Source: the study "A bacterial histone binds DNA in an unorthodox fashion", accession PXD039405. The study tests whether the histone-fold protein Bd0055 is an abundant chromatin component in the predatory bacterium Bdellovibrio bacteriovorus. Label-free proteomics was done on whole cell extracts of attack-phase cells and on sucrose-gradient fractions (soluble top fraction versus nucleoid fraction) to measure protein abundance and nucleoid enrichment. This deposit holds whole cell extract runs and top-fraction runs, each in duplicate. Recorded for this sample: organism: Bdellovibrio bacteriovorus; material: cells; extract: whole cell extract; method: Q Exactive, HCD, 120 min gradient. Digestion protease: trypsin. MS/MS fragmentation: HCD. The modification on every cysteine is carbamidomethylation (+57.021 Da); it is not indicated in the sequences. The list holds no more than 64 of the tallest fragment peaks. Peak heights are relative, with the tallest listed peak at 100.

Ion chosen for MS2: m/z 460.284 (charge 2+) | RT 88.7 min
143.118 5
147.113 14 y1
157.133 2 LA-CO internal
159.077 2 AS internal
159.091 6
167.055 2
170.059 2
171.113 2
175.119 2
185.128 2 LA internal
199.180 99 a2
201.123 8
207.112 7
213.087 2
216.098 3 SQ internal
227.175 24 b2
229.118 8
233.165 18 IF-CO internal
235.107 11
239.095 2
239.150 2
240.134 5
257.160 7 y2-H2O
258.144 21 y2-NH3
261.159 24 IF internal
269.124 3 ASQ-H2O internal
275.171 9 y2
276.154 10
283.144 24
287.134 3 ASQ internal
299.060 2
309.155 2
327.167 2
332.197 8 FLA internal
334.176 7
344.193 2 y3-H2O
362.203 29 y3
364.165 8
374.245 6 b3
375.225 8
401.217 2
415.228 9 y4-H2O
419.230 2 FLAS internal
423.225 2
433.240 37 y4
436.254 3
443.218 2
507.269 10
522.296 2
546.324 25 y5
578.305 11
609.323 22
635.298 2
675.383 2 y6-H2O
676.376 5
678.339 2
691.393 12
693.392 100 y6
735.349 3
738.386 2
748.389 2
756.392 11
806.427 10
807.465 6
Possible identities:
1. LIFLASQK [confident, 99%]
Matched intensity: 66%
Bonds covered: 6 of 7
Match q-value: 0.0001
Order not shown by the fragments: none
Probably co-isolated: YFSFVEK (2+), giving y2 276.154, y3 375.225, y4 522.296, y5 609.323, y6 756.392